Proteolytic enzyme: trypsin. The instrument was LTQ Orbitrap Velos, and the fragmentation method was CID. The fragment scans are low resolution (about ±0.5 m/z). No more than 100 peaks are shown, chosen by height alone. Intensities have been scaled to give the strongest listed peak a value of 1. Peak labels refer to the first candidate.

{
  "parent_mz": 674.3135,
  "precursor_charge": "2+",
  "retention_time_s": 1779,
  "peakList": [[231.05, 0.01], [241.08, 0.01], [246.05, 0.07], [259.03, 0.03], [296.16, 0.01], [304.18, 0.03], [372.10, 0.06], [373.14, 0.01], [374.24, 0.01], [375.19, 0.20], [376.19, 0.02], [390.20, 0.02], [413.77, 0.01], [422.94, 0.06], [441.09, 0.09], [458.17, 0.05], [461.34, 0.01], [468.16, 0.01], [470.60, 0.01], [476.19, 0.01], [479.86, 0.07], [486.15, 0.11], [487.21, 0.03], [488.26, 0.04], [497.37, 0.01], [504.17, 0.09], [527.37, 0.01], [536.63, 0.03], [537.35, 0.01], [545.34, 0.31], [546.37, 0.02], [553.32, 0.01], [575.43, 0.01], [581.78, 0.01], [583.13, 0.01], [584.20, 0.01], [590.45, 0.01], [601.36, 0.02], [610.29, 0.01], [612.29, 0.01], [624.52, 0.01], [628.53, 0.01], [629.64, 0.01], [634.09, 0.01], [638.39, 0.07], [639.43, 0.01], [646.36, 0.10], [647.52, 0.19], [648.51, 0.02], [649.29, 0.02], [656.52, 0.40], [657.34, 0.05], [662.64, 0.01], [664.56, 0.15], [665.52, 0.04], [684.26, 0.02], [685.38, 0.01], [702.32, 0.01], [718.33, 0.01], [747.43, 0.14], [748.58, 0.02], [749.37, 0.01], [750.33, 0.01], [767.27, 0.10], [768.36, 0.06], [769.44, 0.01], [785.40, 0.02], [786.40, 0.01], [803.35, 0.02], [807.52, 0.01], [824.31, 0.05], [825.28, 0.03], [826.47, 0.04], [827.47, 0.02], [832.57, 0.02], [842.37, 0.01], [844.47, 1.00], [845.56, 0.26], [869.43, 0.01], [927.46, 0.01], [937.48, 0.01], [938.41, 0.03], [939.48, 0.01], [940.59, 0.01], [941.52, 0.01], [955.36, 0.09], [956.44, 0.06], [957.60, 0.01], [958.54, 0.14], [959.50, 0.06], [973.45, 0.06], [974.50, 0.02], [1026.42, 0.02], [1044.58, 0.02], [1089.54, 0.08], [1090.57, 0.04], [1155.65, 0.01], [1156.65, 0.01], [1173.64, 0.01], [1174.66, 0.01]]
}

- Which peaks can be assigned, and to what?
  259.03 [b2], 304.18 [y2], 372.10 [b3-H2O], 373.14 [b3-H2O M+1], 375.19 [y3], 376.19 [y3 M+1], 422.94 [y8++], 479.86 [y9++], 486.15 [b4-H2O], 488.26 [y4], 504.17 [b4], 545.34 [y5], 546.37 [y5 M+1], 646.36 [y6], 684.26 [b6-H2O], 747.43 [y7], 748.58 [y7 M+1], 785.40 [b7-H2O], 803.35 [b7], 826.47 [y8-H2O], 844.47 [y8], 845.56 [y8 M+1], 955.36 [b9-H2O], 958.54 [y9], 959.50 [y9 M+1], 973.45 [b9], 974.50 [b9 M+1], 1026.42 [b10-H2O], 1089.54 [y10], 1090.57 [y10 M+1]

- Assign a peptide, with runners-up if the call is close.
  EEMNPTTGIAER
Match probability: 99%

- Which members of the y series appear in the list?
  y2, y3, y4, y5, y6, y7, y8, y9 and y10.

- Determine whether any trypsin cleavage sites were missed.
  There are none.

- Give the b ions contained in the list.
  b2, b4, b7 and b9.